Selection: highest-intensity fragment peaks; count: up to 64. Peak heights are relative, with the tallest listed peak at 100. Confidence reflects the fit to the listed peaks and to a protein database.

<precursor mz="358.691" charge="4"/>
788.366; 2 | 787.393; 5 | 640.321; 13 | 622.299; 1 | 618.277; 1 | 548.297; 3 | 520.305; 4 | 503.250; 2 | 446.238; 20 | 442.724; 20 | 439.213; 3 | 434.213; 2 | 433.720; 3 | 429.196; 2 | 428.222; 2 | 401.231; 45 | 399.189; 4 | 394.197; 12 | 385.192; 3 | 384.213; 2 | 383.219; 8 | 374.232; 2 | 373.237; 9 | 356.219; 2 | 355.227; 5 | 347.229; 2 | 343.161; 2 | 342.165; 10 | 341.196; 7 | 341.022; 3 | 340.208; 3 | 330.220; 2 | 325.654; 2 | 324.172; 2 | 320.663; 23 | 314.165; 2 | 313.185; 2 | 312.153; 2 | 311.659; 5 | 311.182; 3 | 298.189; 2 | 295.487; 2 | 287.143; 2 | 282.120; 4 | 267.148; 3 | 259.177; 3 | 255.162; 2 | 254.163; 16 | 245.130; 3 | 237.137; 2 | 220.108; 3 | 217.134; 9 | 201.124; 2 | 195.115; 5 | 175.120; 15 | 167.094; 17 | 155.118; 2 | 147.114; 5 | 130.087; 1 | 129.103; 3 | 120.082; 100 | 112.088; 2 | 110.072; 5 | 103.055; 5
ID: RPFFPFH(cam)SPSR 0.75 or other 0.25
What each peak is:
110.072 → imm H
112.088 → imm R-NH3
120.082 → imm F
175.120 → y1
217.134 → internal PF-CO
237.137 → b2-NH3
245.130 → internal PF
254.163 → b2
282.120 → internal H(cam)S
295.487 → y7³⁺
311.659 → y5-H2O²⁺
312.153 → y5-NH3²⁺
320.663 → y5²⁺
341.196 → y3-H2O
373.237 → a3
383.219 → b3-H2O
385.192 → y6-H2O²⁺
394.197 → y6²⁺
401.231 → b3
433.720 → y7-H2O²⁺
434.213 → y7-NH3²⁺
439.213 → internal PFH(cam)
442.724 → y7²⁺
446.238 → y4
520.305 → a4
548.297 → b4
640.321 → y5
787.393 → y6

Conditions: The specimen is from Homo sapiens. Sample conditions: material: kidney biopsy, formalin-fixed paraffin-embedded; clinical group: focal segmental glomerulosclerosis (children). enzyme=trypsin. Acquisition details: instrument Q Exactive HF, fragmentation HCD.